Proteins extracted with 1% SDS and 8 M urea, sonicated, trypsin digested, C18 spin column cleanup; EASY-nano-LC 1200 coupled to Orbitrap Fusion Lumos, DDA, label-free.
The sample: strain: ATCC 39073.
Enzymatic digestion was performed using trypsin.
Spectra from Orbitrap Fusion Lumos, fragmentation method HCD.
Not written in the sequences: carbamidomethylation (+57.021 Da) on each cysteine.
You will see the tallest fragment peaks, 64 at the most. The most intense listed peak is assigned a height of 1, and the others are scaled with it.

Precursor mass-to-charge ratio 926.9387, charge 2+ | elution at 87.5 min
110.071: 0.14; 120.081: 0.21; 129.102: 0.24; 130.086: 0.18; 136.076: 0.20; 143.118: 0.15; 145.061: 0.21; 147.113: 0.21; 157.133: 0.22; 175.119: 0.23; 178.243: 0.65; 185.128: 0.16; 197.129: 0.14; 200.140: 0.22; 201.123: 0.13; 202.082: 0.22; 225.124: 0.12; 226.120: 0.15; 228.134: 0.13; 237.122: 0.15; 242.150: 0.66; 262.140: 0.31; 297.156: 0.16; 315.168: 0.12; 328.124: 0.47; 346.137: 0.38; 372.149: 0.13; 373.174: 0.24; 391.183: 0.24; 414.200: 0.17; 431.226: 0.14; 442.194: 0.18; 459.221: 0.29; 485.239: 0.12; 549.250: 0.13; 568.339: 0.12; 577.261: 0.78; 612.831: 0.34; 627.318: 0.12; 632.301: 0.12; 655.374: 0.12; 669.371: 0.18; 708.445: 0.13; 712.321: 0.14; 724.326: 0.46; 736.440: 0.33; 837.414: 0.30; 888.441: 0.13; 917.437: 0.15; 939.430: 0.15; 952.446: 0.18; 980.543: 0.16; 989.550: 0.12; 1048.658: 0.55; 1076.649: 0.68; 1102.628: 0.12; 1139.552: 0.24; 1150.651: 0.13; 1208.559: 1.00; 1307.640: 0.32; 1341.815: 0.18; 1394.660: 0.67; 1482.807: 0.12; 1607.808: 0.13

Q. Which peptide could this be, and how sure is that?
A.
1. SGSNISVGAQDLFWEDK: 99%

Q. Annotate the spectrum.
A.
- 120.08: imm F
- 129.10: y1-H2O
- 130.09: y1-NH3
- 145.06: b2
- 147.11: y1
- 200.14: internal NI-CO
- 201.12: internal IS
- 202.08: internal SN
- 228.13: internal NI
- 262.14: y2
- 297.16: internal SNI-H2O
- 315.17: internal SNI
- 328.12: b4-H2O
- 346.14: b4
- 372.15: internal GAQD
- 373.17: y3-H2O
- 391.18: y3
- 431.23: a5
- 442.19: b5-NH3
- 459.22: b5
- 577.26: y4
- 724.33: y5
- 837.41: y6
- 952.45: y7
- 1208.56: y10
- 1394.66: y12

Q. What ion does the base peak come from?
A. mz=1208.559; ion=y10; description=the last 10 residues (GAQDLFWEDK), charge 1+